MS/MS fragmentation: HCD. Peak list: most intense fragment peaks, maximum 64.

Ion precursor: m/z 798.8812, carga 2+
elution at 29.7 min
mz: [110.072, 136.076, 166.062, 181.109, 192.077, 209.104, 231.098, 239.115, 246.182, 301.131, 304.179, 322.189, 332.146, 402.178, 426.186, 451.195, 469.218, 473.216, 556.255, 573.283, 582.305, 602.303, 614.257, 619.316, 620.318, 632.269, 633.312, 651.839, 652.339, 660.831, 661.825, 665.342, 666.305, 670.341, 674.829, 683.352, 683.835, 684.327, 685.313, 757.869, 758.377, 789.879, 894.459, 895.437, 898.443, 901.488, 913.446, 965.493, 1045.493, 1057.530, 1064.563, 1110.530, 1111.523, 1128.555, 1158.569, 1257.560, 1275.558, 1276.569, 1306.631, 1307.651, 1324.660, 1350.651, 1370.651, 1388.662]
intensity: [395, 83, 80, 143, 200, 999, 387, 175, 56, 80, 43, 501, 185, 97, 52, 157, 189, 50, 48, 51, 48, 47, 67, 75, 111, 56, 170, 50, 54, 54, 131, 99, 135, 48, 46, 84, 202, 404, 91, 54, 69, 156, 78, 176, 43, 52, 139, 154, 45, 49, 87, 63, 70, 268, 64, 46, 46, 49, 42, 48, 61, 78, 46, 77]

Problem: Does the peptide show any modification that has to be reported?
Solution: Yes, the peptide has oxidation on M4.

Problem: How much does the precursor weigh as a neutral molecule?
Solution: 1595.748 Da; that is (m/z − 1.00728) times 2.

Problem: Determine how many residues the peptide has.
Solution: The peptide is 14 residues long.

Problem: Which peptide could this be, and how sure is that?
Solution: AHLM(ox)SQPLAYHTPD
Est. probability: 99%

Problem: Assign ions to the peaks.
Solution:
mz,ion
110.072,H immonium
136.076,Y immonium
181.109,a_2
209.104,b_2
231.098,y_2
239.115,int. HT
301.131,int. YH
304.179,b_3-H2O
322.189,b_3
332.146,y_3
402.178,int. YHT
451.195,y_4-H2O
469.218,b_4
473.216,int. AYHT
556.255,b_5
582.305,int. PLAYH
614.257,y_5-H2O
620.318,b_6-CH4SO
632.269,y_5
633.312,b_11++
666.305,b_6-H2O
674.829,b_12-H2O++
683.352,int. PLAYHT
683.835,b_12++
789.879,precursor-H2O++
894.459,b_8
895.437,y_8-H2O
901.488,b_9-CH4SO
913.446,y_8
965.493,b_9
1064.563,b_10-CH4SO
1111.523,b_10-NH3
1128.555,b_10
1257.560,y_11-H2O
1275.558,y_11
1276.569,y_11 isotope
1324.660,y_12-CH4SO
1370.651,y_12-H2O
1388.662,y_12

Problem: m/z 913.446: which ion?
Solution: m/z 913.446 is due to y_8, that is, the last 8 residues (PLAYHTPD), charge 1+.

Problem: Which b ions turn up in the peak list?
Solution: b2, b3, b4, b5, b8, b9, b10, b11 and b12.

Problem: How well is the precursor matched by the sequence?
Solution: The mass error is +4.8 ppm, as the calculated m/z is 798.8774.

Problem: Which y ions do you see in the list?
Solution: y2, y3, y5, y8, y11 and y12.